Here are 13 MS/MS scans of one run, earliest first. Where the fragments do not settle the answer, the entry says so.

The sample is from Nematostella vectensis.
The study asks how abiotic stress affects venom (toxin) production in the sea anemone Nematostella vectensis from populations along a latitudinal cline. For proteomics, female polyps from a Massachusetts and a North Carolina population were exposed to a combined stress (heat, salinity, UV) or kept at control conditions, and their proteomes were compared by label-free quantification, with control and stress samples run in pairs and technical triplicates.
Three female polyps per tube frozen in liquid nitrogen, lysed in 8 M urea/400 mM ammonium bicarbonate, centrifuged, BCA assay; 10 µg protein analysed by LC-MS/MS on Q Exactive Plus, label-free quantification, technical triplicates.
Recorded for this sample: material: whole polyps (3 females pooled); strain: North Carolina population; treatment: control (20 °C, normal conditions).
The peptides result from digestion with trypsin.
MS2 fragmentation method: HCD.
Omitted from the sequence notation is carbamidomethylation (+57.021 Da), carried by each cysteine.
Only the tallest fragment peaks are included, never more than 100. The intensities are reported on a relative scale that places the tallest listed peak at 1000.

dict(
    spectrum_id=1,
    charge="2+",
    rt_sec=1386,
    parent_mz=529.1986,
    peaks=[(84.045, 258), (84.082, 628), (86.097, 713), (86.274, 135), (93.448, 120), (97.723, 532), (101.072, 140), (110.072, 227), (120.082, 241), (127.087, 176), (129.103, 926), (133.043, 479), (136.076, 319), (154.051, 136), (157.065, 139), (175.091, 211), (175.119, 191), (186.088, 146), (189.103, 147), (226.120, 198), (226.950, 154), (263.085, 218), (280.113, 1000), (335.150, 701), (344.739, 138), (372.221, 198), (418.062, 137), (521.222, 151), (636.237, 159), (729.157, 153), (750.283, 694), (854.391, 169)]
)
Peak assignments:
175.119  y1 +R
335.150  y2 +C
521.222  y4 +AD
636.237  y5 +D
750.283  y6 +N
133.043  a1
280.113  a2
120.082  immonium F
Match: CFNDADCR
Certainty: 90%
Share of listed intensity explained: 36% | Bond coverage: 5 of 7 | Precursor neutral mass: 1056.383 Da

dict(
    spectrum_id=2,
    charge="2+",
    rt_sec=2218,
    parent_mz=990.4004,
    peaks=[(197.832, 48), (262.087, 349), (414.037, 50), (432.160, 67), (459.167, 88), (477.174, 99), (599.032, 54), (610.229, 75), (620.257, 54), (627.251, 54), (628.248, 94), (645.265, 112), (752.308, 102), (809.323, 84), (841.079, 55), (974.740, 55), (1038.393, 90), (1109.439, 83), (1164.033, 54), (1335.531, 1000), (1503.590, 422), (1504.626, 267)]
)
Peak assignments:
809.323  y7
1038.393  y10 +GGD
1109.439  y11 +A
1335.531  y13 +PE
1503.590  y15 +PA
752.308  y15²⁺
262.087  b2 +TC
477.174  b4 +TN
645.265  b6 +PA
459.167  b4-H2O
627.251  b6-H2O
628.248  b6-NH3
Match: TCTNPAPEAGGDNCEGSSR
Certainty: 90%
Share of listed intensity explained: 77% | Bond coverage: 6 of 18 | From protein: Peptidase M12B domain-containing protein (NEMVEDRAFT_v1g246132, A7SM43) | Precursor neutral mass: 1978.786 Da

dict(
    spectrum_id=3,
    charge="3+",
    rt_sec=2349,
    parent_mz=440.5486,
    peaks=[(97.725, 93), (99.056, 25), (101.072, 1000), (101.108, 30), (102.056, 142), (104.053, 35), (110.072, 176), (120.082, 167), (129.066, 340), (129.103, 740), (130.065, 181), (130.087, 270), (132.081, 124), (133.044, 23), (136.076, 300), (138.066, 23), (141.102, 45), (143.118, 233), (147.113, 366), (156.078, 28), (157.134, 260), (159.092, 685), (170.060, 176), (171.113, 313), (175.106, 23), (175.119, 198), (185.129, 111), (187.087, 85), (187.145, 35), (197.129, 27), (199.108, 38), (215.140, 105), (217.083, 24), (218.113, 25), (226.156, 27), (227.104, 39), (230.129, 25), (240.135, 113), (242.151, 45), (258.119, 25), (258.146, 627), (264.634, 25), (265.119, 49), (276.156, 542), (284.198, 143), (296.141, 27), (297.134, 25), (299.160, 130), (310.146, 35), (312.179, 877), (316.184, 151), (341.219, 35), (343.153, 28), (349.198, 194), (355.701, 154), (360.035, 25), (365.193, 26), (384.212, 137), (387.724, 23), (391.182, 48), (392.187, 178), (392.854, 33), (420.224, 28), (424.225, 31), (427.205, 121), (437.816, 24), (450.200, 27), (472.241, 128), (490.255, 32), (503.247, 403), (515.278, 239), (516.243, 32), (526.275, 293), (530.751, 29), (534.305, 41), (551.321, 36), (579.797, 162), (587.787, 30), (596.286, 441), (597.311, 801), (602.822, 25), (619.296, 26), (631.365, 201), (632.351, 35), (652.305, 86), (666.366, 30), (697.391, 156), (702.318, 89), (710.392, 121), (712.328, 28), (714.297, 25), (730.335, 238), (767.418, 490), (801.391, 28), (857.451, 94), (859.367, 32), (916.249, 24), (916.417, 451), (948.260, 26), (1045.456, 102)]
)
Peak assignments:
147.113  y1 +K
276.156  y2 +E
391.182  y3 +D
490.255  y4 +V
619.296  y5 +E
503.247  y8²⁺ +TRE
596.286  y9²⁺ +W
129.066  b2 +GA
129.103  y1-H2O
130.087  y1-NH3
258.146  y2-H2O
187.087  y3-H2O²⁺
472.241  y4-H2O
730.335  y6-H2O
297.134  b3-H2O
101.072  a2
515.278  internal AWTR
516.243  internal TREE
101.108  immonium K
102.056  immonium E
159.092  immonium W
Match: GAWTREEVDEK
Certainty: 98%
Share of listed intensity explained: 42% | Bond coverage: 7 of 10 | From protein: Glutamate dehydrogenase (NEMVEDRAFT_v1g169502, A7SE06) | Precursor neutral mass: 1318.624 Da

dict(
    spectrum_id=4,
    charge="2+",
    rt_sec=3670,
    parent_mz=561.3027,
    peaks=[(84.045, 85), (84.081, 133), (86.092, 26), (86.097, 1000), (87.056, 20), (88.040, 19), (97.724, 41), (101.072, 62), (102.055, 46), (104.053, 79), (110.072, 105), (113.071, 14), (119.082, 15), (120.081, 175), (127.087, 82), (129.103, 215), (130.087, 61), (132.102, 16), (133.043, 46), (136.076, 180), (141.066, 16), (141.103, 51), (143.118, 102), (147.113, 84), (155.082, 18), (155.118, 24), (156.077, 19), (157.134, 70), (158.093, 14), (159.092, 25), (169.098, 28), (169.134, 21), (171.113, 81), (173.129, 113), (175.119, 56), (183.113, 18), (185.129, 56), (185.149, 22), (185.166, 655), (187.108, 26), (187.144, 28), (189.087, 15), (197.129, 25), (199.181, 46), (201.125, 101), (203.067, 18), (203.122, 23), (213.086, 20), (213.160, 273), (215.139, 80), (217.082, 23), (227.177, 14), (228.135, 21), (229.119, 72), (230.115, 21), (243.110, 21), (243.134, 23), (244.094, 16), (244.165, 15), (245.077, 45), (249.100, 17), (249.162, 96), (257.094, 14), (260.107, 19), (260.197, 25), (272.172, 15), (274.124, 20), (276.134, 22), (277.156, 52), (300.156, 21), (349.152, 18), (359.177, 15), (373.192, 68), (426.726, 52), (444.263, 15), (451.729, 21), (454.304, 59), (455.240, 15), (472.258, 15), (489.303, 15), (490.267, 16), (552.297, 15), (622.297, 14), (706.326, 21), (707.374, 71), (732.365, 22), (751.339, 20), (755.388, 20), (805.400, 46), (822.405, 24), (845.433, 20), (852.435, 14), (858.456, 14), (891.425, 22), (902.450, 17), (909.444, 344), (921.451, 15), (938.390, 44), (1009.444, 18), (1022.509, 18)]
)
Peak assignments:
147.113  y1 +K
260.197  y2 +L
489.303  y4 +TQ
707.374  y6 +SM
822.405  y7 +D
909.444  y8 +S
1022.509  y9 +L
213.160  b2 +VL
129.103  y1-H2O
130.087  y1-NH3
891.425  y8-H2O
185.166  a2
552.297  precursor-H2O²⁺
173.129  internal LS-CO
183.113  internal LS-H2O
201.125  internal LS
203.067  internal SD
230.115  internal TQ
84.045  immonium Q-NH3
84.081  immonium K-NH3
86.097  immonium L/I
88.040  immonium D
101.072  immonium Q
104.053  immonium M
Match: VLSDSMTQLK
Certainty: 90%
Share of listed intensity explained: 56% | Bond coverage: 7 of 9 | From protein: Prefoldin subunit 5 (NEMVEDRAFT_v1g162962, A7RUT5) | Precursor neutral mass: 1120.591 Da

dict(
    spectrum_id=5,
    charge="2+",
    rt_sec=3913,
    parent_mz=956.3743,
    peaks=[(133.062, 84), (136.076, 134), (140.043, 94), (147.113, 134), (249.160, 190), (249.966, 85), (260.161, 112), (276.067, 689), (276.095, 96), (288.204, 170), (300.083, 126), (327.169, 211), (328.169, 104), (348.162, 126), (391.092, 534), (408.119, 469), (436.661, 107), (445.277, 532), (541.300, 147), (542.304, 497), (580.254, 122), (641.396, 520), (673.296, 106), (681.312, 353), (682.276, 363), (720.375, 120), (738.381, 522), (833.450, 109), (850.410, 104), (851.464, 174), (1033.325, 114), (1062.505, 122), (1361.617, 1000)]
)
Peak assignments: none
Match: no peptide assigned
Precursor neutral mass: 1910.734 Da

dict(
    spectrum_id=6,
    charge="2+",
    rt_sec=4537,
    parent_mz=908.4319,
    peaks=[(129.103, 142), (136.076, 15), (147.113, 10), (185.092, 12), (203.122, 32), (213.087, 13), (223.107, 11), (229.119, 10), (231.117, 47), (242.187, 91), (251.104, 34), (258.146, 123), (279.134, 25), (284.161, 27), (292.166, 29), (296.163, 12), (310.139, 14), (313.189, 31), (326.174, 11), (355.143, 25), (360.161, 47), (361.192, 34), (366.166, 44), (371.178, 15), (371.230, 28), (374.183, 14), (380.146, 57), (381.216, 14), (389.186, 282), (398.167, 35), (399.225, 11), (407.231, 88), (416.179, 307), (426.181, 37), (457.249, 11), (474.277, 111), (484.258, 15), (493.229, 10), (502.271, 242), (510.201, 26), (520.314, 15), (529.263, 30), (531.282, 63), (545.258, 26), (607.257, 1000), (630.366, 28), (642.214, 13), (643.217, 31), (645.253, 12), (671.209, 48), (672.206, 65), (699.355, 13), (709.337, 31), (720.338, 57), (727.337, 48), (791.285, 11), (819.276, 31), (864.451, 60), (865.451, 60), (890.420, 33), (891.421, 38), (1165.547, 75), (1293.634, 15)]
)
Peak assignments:
147.113  y1 +K
1165.547  y10
1293.634  y11 +K
231.117  b2 +MV
360.161  b3 +E
129.103  y1-H2O
258.146  y2-H2O
720.338  y12-NH3²⁺
203.122  a2
136.076  immonium Y
Match: MVEYKPSQSFDLDEK
Certainty: 75%
Close rivals: anything else (confidence 25%)
Precursor neutral mass: 1814.849 Da

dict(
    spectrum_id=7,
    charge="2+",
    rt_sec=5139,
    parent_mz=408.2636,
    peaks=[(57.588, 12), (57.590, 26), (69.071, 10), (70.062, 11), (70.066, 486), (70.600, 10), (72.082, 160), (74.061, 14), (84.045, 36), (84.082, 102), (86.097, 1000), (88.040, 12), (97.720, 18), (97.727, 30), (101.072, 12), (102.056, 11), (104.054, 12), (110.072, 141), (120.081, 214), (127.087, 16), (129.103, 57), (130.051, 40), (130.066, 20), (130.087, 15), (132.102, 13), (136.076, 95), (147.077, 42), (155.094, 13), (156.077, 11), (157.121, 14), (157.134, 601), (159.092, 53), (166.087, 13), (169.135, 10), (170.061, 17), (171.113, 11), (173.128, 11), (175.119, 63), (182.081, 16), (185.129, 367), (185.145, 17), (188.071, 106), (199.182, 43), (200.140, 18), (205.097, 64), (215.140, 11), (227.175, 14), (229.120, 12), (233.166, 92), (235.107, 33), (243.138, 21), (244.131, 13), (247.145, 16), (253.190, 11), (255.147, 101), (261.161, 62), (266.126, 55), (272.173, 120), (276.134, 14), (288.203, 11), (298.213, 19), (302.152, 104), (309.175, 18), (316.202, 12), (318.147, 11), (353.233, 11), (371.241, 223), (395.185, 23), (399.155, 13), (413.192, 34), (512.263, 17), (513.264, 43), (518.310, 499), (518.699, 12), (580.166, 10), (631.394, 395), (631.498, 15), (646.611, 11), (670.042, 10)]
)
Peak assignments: none
Match: no reliable match
Precursor neutral mass: 814.513 Da

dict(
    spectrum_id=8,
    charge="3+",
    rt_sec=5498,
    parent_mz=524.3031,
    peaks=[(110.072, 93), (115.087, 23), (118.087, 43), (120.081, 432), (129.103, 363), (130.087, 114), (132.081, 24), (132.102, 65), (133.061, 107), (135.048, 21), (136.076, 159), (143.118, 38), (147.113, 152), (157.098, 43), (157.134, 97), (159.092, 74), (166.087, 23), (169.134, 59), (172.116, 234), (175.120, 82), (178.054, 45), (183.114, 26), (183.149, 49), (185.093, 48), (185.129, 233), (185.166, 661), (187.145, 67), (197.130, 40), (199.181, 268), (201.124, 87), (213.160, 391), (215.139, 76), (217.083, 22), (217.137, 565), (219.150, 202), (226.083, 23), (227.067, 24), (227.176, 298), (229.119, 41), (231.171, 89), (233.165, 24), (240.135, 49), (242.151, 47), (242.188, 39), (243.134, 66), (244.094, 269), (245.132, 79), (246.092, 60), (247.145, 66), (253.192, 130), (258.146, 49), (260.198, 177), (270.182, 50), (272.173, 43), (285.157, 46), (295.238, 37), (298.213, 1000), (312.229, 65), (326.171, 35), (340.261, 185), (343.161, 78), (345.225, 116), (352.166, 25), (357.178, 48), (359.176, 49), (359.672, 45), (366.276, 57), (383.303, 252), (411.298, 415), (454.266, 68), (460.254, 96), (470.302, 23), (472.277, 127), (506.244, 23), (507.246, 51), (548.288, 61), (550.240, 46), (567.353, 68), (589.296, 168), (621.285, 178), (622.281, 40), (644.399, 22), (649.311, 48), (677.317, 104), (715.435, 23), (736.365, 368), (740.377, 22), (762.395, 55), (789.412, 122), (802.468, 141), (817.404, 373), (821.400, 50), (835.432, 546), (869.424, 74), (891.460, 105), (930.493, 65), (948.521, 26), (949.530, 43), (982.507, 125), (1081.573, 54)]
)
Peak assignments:
147.113  y1 +K
548.288  y4 +CLQ
891.460  y7 +TLE
242.188  b2 +LK
470.302  b4 +DL
567.353  b5 +P
129.103  y1-H2O
130.087  y1-NH3
258.146  y2-NH3
Match: LKDLPITLECLQK
Certainty: 55%
Close rivals: anything else (confidence 45%)
Precursor neutral mass: 1569.887 Da

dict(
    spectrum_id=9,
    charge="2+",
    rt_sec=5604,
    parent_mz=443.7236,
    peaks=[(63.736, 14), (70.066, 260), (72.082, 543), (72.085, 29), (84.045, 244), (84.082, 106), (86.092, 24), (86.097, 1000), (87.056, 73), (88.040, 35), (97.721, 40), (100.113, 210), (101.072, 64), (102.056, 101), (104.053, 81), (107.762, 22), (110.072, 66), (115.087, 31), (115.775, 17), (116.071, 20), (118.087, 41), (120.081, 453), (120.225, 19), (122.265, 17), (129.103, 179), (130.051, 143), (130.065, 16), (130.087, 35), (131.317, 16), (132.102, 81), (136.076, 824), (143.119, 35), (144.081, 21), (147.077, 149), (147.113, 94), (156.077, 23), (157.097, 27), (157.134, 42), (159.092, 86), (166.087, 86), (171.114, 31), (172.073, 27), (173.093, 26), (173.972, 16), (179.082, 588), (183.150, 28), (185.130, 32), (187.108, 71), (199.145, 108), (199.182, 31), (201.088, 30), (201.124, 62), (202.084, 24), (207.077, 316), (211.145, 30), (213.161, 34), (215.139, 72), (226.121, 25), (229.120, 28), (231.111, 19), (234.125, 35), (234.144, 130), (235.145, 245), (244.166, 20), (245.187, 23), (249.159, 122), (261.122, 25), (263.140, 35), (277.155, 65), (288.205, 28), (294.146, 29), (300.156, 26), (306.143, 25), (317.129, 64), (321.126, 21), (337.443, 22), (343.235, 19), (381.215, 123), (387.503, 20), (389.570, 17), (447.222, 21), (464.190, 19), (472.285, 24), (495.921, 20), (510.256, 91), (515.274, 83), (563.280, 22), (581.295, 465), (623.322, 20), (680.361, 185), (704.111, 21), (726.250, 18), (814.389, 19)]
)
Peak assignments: none
Match: not identified
Precursor neutral mass: 885.433 Da

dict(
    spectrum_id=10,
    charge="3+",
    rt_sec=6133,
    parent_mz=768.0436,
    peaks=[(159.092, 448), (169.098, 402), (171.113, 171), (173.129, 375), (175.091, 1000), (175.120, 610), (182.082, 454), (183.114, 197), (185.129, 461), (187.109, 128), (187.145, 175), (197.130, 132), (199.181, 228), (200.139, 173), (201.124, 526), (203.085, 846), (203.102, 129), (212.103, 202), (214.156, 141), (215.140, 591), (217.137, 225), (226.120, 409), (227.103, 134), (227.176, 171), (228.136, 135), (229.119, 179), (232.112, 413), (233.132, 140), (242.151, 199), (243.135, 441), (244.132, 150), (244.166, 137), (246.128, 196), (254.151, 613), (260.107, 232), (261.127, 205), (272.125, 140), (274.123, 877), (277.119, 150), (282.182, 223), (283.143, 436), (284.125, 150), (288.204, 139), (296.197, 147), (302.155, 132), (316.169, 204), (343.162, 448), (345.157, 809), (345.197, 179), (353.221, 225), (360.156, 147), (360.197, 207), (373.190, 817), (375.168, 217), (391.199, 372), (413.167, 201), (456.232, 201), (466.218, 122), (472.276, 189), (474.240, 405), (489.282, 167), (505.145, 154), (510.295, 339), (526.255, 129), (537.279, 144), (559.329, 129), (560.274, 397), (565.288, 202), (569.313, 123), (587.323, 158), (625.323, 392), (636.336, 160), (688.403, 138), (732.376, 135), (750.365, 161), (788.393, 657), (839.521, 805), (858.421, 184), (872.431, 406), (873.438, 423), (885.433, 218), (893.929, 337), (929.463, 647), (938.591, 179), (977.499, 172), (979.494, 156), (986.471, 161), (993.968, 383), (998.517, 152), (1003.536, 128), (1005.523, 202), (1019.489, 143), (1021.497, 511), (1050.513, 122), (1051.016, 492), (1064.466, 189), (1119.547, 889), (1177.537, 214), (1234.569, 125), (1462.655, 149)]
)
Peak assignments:
197.130  y3²⁺ +FVK
885.433  y7
998.517  y8 +I
750.365  y13²⁺
858.421  y15²⁺ +DT
893.929  y16²⁺ +A
929.463  y17²⁺ +A
993.968  y18²⁺ +E
1050.513  y19²⁺ +I
203.085  b2 +AM
316.169  b3 +I
391.199  y6-NH3²⁺
175.091  a2
Match: AMIEAADTNSDGKISFEEFVK
Certainty: 90%
Share of listed intensity explained: 16% | Bond coverage: 9 of 20 | From protein: EF-hand domain-containing protein (NEMVEDRAFT_v1g161862, A7RRE8) | Precursor neutral mass: 2301.109 Da

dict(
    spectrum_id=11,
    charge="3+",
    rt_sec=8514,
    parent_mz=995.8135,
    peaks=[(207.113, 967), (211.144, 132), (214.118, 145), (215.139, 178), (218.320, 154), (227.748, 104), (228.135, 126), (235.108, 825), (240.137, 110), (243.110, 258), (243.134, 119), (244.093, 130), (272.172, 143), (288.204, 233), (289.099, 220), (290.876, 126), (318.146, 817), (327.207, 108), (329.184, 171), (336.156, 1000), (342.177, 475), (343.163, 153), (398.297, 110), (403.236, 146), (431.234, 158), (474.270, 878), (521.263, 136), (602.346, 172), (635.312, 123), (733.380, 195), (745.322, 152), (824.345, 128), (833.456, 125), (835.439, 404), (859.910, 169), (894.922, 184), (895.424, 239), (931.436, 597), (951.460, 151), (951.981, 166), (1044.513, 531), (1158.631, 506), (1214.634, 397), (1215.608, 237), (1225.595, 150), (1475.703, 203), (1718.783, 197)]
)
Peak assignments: none
Match: no reliable match
Precursor neutral mass: 2984.419 Da

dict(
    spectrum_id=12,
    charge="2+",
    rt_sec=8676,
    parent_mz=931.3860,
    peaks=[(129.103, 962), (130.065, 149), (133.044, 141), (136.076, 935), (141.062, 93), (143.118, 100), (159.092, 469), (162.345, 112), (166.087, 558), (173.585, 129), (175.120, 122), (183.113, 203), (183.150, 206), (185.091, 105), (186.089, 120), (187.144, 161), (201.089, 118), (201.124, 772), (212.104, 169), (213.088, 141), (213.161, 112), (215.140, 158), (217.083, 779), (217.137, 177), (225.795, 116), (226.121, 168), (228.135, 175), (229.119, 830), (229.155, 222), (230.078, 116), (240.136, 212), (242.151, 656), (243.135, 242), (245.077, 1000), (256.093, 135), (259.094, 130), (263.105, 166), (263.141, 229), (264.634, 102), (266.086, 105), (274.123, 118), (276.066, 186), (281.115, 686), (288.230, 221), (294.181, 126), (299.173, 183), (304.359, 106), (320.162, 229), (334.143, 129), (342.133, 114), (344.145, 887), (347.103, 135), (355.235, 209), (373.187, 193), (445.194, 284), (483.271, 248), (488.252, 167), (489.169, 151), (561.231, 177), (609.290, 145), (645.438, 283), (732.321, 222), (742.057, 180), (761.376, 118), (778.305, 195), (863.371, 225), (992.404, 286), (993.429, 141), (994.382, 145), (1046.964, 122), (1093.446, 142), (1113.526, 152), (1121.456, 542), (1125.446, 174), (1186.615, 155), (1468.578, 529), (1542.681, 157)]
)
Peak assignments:
166.087  y1 +F
281.115  y2 +D
245.077  b2 +DE
344.145  b3 +V
732.321  b6 +MKE
863.371  b7 +M
992.404  b8 +E
1121.456  b9 +E
561.231  b9²⁺
1468.578  b12 +MTD
263.105  y2-H2O
217.083  a2
445.194  internal TDID
488.252  internal EVMK
Match: DEVMKEMEEMTDIDF
Certainty: 98%
Share of listed intensity explained: 32% | Bond coverage: 9 of 14 | From protein: Tropomyosin (NEMVEDRAFT_v1g184098, A7S0C0) | Precursor neutral mass: 1860.757 Da

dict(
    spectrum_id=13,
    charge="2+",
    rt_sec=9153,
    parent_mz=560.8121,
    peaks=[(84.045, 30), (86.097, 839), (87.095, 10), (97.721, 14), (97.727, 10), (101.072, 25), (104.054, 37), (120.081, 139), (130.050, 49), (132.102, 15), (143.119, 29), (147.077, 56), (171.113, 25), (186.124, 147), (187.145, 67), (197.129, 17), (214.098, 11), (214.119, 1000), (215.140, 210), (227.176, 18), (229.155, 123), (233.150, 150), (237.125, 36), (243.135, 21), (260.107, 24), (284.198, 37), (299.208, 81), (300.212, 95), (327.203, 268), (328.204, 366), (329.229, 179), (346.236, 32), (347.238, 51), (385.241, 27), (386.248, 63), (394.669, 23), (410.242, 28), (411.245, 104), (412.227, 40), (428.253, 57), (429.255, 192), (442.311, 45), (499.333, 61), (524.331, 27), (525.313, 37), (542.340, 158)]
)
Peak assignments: none
Match: no peptide assigned
Precursor neutral mass: 1119.610 Da